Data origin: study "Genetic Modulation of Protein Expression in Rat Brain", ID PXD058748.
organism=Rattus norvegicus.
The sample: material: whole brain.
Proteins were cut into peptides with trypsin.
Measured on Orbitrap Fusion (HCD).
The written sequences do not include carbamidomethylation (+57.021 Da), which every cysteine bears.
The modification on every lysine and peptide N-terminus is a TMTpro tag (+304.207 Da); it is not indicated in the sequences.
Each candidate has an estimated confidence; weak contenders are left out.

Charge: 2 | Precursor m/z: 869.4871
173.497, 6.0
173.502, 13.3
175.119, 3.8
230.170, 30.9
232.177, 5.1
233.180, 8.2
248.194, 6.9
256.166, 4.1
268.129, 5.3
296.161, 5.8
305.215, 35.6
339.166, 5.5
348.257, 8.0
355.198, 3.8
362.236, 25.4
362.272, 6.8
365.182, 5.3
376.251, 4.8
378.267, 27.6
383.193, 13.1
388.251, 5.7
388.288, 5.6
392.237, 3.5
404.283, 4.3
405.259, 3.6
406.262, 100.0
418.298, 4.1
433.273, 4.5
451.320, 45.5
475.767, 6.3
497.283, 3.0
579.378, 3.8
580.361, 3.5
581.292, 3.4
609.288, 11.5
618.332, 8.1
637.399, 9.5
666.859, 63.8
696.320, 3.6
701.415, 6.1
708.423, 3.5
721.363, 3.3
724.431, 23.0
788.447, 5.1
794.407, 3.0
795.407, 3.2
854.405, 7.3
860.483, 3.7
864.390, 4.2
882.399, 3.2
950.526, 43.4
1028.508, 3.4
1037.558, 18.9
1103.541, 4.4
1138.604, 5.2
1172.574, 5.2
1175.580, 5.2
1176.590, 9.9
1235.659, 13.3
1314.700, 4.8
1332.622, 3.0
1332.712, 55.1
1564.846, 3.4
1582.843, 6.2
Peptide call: TPPTSPESWK [very strong, 99%]
Formula: C67[13C]14H126N14[15N]4O23
Precursor mass error: +0.1 ppm
Intensity explained: 66%
Cleavages seen: 8 of 9
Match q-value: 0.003
Protein match: Chromosome alignment-maintaining phosphoprotein 1 (Champ1, A6IWF8)
Residues: 371-380
Species: Rattus norvegicus
Observed mass: 1736.960 Da
Order not fixed by the main ion series: P6-E7
What each peak is: internal-PPT at 296.161; cleaved tag at 305.215; a1 at 378.267; internal-PPTS at 383.193; b1 at 406.262; y1 at 451.320; y5++ at 475.767; internal-PPTSPE at 609.288; y8++ at 618.332; y2 at 637.399; y9++ at 666.859; b4 at 701.415; y3 at 724.431; b5 at 788.447; p-H2O++ at 860.483; y5 at 950.526; y6 at 1037.558; y7 at 1138.604; y8 at 1235.659; y9-H2O at 1314.700; y9 at 1332.712